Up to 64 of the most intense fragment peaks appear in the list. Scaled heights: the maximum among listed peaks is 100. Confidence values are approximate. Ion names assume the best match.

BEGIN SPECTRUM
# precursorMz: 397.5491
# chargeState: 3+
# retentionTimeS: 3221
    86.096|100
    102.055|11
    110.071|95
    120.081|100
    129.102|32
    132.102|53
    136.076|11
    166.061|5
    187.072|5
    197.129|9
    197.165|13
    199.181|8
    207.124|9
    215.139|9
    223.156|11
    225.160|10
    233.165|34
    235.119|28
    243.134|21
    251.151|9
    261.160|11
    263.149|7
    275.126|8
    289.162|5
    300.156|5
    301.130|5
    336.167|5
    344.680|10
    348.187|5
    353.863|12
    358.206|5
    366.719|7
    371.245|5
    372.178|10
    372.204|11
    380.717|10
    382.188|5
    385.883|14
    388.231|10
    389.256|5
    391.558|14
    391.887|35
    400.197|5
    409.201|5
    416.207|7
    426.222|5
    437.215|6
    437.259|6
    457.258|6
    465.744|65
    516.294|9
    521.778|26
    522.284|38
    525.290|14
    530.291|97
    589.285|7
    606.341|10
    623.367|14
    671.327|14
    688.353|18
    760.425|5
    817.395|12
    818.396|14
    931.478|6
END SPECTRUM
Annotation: 388.23 [y3], 525.29 [y4], 263.15 [y4 2+], 688.35 [y5], 344.68 [y5 2+], 817.40 [y6], 409.20 [y6 2+], 465.74 [y7 2+], 522.28 [y8 2+], 261.16 [b2], 671.33 [y5-NH3], 336.17 [y5-NH3 2+], 400.20 [y6-H2O 2+], 233.17 [a2], 215.14 [int. LE-CO], 243.13 [int. LE], 301.13 [int. YH], 86.10 [L/I immonium], 102.06 [E immonium], 110.07 [H immonium], 120.08 [F immonium], 136.08 [Y immonium]
Likeliest peptide: FLLEYHNRV 0.99
Modified residues: none; Chemical formula: C56H83N15O14; Theoretical neutral mass: 1189.6244 Da; Mass error: +0.9 ppm; Bond coverage: 6 of 8; Measured neutral mass: 1189.625 Da; Order not fixed by the main ion series: N7-V9

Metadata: Taxonomy: Homo sapiens. HLA-I complexes from SK-N-MC/HLA-A*02:01 cells were immunoprecipitated (bb7.2 then w6/32) and acid-eluted. Peptides were fractionated on monolithic C18 RP-HPLC into pools, then analysed label-free on an Orbitrap Fusion. Enzyme: none (no digestion step). Mass spectrometer: Orbitrap Fusion. Fragmentation method: HCD.